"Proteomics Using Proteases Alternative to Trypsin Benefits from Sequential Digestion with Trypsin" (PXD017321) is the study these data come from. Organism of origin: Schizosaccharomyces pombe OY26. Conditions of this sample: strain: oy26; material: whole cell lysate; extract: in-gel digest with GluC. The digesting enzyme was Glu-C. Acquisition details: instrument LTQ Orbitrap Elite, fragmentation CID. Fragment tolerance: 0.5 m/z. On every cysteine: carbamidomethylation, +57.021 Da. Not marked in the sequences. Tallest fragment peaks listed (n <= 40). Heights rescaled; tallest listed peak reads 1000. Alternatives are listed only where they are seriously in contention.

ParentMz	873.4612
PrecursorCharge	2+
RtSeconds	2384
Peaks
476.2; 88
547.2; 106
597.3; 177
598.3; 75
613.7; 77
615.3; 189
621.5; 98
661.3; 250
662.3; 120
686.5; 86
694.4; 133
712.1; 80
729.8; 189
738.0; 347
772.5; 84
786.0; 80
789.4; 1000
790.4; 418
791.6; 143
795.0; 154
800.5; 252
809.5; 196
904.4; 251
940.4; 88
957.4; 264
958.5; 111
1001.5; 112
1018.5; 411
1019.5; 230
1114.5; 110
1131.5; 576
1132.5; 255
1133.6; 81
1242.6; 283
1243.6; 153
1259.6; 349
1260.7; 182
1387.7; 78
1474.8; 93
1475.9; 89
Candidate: SAISKQLNDKNATARE, probability 0.99
Molecular formula: C71H124N24O27; Error: +0.6 ppm; Intensity explained: 82%; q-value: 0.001; Protein: Elongation factor 3 (tef3, O94489); Protein positions: 55-70; Species: Schizosaccharomyces pombe; Precursor neutral mass: 1744.908 Da; Order not fixed by the main ion series: S1-I3, A14-E16
Assigned peaks:
  476.2 y4
  547.2 y5
  597.3 b6-H2O
  615.3 b6
  621.5 y11-H2O²⁺
  661.3 y6
  662.3 y6 isotope
  686.5 b13²⁺
  694.4 y12²⁺
  738.0 y13²⁺
  789.4 y7
  790.4 y7 isotope
  904.4 y8
  940.4 b9-NH3
  957.4 b9
  958.5 b9 isotope
  1001.5 y9-NH3
  1018.5 y9
  1019.5 y9 isotope
  1114.5 y10-NH3
  1131.5 y10
  1132.5 y10 isotope
  1242.6 y11-NH3
  1243.6 y11-NH3 isotope
  1259.6 y11
  1260.7 y11 isotope
  1387.7 y12
  1474.8 y13
  1475.9 y13 isotope